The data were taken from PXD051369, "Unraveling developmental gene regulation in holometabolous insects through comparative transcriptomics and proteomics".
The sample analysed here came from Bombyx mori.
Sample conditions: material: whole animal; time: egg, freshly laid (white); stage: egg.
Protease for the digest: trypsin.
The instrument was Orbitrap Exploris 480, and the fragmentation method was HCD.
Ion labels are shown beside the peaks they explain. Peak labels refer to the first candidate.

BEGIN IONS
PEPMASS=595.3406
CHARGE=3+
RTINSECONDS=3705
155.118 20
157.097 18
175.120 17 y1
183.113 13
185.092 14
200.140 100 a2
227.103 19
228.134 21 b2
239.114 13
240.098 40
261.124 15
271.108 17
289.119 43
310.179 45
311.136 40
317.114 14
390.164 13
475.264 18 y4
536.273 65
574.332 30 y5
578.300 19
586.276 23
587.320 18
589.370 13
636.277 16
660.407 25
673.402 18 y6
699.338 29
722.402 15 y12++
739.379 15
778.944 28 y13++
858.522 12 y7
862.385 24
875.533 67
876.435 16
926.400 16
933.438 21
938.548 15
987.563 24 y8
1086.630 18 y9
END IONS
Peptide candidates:
* NILDNKVEK(cam)VVVSNR (prob. 90%)
Mods: carbamidomethylation on K9
Chemical formula: C76H134N24O25
Calculated mass: 1782.9952 Da
Error: +2.7 ppm
Bonds covered: 9 of 14
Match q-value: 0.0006
Observed mass: 1783.000 Da
Order not shown by the fragments: N1-I2, D4-K6, V12-N14